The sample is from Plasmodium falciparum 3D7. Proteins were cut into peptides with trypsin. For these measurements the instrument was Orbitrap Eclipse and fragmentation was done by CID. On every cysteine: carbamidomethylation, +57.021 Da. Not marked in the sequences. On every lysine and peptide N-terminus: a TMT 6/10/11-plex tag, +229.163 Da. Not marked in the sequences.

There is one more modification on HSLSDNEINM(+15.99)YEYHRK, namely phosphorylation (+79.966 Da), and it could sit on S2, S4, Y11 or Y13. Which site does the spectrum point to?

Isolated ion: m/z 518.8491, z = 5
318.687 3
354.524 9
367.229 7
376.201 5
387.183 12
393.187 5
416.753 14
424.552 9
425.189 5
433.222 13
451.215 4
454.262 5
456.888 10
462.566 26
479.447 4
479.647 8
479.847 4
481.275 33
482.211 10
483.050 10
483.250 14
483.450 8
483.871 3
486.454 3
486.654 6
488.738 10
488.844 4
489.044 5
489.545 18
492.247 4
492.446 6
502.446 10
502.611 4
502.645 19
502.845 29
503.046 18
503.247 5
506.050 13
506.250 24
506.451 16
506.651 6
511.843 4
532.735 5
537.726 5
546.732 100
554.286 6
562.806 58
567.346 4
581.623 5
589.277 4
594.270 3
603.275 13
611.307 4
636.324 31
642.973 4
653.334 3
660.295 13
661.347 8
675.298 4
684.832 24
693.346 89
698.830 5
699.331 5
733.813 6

S4 is the modified position, so the peptide reads HSLS(+79.97)DNEINM(+15.99)YEYHRK. For b2 at 454.262, b3 at 567.346 and y13^3+ at 675.298, S4 gives a match and placement on S2 gives none. With the modification on S4 there is a fit to b7^2+ at 546.732, y6^2+ at 562.806 and y8^2+ at 693.346; with it on Y11 there is not. Evidence: b7^2+ at 546.732, y6^2+ at 562.806 and y8^2+ at 693.346. Fits S4. Does not fit Y13.

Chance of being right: 0.98
Peak assignments: 318.69 is b4-98^2+, 367.23 is b1, 376.20 is b5-98^2+, 416.75 is y4^2+, 424.55 is y7^3+, 425.19 is b5^2+, 433.22 is b6-98^2+, 454.26 is b2, 462.57 is y8^3+, 481.28 is y5^2+, 482.21 is b6^2+, 506.05 is p-64^5+, 506.25 is p-64^5+ isotope, 506.45 is p-64^5+ 2nd isotope, 506.65 is p-64^5+ 3rd isotope, 537.73 is b7-18^2+, 546.73 is b7^2+, 554.29 is b8-98^2+, 562.81 is y6^2+, 567.35 is b3, 594.27 is b8-18^2+, 603.28 is b8^2+, 611.31 is b9-98^2+, 636.32 is y7^2+, 660.30 is b9^2+, 661.35 is y8-64^2+, 675.30 is y13^3+, 693.35 is y8^2+, 733.81 is b10^2+